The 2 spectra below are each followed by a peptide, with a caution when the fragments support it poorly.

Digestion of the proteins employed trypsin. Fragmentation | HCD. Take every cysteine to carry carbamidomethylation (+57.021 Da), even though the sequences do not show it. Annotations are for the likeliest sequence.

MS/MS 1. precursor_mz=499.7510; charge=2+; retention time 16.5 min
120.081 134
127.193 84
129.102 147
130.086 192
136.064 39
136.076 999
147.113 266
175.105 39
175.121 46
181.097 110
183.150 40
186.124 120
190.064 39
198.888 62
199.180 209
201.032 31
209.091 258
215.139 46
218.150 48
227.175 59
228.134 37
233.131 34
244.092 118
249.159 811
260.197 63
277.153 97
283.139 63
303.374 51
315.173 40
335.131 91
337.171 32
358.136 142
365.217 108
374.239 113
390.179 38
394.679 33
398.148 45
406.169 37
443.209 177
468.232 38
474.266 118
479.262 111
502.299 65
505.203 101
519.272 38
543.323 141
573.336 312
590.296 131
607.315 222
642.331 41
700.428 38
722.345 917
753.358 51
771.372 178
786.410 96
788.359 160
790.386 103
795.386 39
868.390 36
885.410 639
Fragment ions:
- 147.113: y1
- 218.150: y2
- 365.217: y3
- 479.262: y4
- 607.315: y5
- 722.345: y6
- 885.410: y7
- 443.209: y7 2+
- 277.153: b2
- 129.102: y1-H2O
- 130.086: y1-NH3
- 590.296: y5-NH3
- 868.390: y7-NH3
- 249.159: a2
- 244.092: DQ internal
- 358.136: DQN internal
- 390.179: QNF internal
- 505.203: DQNF internal
- 120.081: imm F
- 136.076: imm Y
Possible sequences:
  LYDQNFAK | 60%
  LYNENFAK | 35%
The evidence is split between these peptides.

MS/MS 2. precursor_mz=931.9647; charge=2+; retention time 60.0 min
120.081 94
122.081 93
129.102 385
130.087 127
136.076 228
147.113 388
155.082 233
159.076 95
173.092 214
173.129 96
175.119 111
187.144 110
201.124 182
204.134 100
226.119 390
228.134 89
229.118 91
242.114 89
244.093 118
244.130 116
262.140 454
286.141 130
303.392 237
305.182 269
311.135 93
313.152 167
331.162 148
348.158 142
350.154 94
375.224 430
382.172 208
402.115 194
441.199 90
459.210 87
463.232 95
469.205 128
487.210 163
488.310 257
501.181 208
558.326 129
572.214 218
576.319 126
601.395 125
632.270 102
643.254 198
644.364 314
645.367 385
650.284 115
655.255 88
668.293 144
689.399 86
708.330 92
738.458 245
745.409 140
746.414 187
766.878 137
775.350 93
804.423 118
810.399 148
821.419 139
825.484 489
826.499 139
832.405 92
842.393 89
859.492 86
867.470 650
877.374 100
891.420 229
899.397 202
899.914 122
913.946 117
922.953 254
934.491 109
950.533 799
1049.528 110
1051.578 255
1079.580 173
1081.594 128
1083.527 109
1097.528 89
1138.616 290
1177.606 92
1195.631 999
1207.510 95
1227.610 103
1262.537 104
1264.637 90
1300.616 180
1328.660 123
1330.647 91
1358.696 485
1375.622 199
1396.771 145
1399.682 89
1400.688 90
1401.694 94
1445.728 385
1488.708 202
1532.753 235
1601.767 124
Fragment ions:
- 147.113: y1
- 262.140: y2
- 375.224: y3
- 488.310: y4
- 601.395: y5
- 738.458: y6
- 950.533: y8
- 1051.578: y9
- 1138.616: y10
- 1195.631: y11
- 1358.696: y12
- 1445.728: y13
- 1532.753: y14
- 766.878: y14 2+
- 810.399: y15 2+
- 173.092: b2
- 244.130: b3
- 331.162: b4
- 668.293: b7
- 1262.537: b13
- 1375.622: b14
- 1488.708: b15
- 1601.767: b16
- 129.102: y1-H2O
- 130.087: y1-NH3
- 1177.606: y11-H2O
- 155.082: b2-H2O
- 226.119: b3-H2O
- 313.152: b4-H2O
- 487.210: b6-H2O
- 650.284: b7-H2O
- 922.953: precursor-H2O 2+
- 159.076: AS internal
- 201.124: ID-CO internal
- 229.118: ID internal
- 286.141: STP internal
- 463.232: PDHL internal
- 576.319: PDHLI internal
- 689.399: PDHLII internal
- 136.076: imm Y
Possible sequences:
  ATASSSYGSTPDHLIIDK | 75%